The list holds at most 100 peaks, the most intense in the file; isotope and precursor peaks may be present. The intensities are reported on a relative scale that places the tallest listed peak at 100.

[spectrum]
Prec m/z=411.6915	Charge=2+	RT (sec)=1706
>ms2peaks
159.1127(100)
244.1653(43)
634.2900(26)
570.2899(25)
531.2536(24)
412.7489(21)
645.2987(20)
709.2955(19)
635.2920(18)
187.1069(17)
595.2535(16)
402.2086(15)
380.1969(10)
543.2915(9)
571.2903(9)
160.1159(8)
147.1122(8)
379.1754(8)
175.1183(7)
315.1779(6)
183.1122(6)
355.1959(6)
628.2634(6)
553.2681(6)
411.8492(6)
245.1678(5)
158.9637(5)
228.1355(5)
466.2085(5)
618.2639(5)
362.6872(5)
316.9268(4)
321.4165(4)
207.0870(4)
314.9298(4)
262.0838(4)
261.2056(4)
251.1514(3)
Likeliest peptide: LNESGM[Oxidation]R
Probability correct: 0.90
Chemical formula: C31H55N11O13S
Calculated monoisotopic mass: 821.3702 Da
Error: -2.1 ppm
Explained intensity: 25%
Backbone bonds with an ion: 5 of 6
Taxon: Bdellovibrio bacteriovorus
Fragment annotation: y1 175.1183, y3 379.1754, y4 466.2085, y5 595.2535, y6 709.2955, b2 228.1355, y3-CH4SO 315.1779, y4-CH4SO 402.2086, y5-CH4SO 531.2536, y6-CH4SO 645.2987

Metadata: Sample details: organism: Bdellovibrio bacteriovorus; material: cells; extract: whole cell extract; method: Q Exactive, HCD, 120 min gradient. Enzymatic digestion was performed using trypsin. Peptides were fragmented with HCD.